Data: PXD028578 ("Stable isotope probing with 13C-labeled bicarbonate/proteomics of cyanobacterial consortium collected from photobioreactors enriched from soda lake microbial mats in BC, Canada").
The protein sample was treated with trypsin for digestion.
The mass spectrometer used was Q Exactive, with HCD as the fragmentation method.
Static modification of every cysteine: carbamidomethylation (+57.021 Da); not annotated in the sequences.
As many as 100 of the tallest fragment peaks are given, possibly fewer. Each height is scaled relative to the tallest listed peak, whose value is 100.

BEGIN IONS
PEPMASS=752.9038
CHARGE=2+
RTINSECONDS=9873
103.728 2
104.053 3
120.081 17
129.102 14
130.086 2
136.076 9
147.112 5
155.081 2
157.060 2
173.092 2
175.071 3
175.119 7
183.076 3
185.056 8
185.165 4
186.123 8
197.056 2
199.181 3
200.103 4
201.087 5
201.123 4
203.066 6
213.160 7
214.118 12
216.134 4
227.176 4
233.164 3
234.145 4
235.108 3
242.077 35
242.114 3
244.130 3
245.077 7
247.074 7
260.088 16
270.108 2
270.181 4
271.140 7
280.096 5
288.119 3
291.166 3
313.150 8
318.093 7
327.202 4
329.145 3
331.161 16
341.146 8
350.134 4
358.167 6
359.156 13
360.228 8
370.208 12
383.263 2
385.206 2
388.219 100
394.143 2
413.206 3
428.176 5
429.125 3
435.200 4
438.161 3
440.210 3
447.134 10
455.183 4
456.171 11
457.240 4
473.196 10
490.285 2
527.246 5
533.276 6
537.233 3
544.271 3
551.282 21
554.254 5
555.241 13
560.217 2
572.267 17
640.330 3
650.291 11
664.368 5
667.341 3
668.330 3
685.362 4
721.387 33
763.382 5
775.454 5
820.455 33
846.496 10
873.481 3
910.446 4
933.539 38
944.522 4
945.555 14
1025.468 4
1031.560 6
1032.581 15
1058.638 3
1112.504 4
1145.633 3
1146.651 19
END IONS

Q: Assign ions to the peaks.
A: 147.112 (y1); 234.145 (y2); 291.166 (y3); 388.219 (y4); 551.282 (y5); 664.368 (y6); 721.387 (y7); 820.455 (y8); 933.539 (y9); 1146.651 (y11); 203.066 (b2); 260.088 (b3); 359.156 (b4); 473.196 (b5); 572.267 (b6); 129.102 (y1-H2O); 130.086 (y1-NH3); 216.134 (y2-H2O); 370.208 (y4-H2O); 533.276 (y5-H2O); 185.056 (b2-H2O); 242.077 (b3-H2O); 341.146 (b4-H2O); 455.183 (b5-H2O); 456.171 (b5-NH3); 554.254 (b6-H2O); 555.241 (b6-NH3); 667.341 (b7-H2O); 668.330 (b7-NH3); 175.071 (a2); 331.161 (a4); 544.271 (a6); 155.081 (int PG); 185.165 (int VI-CO); 186.123 (int VN-CO); 213.160 (int VI); 214.118 (int VN); 242.114 (int PGS); 244.130 (int SGV); 270.181 (int IVG); 271.140 (int GVN); 327.202 (int NVI); 383.263 (int IVGL); 136.076 (Imm-Y)

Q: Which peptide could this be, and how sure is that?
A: DSGVNVIVGLYPGSK
Posterior probability: 0.99

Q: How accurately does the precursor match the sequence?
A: Calculation gives m/z 752.9039, hence an error of -0.2 ppm.

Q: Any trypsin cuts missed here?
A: Zero.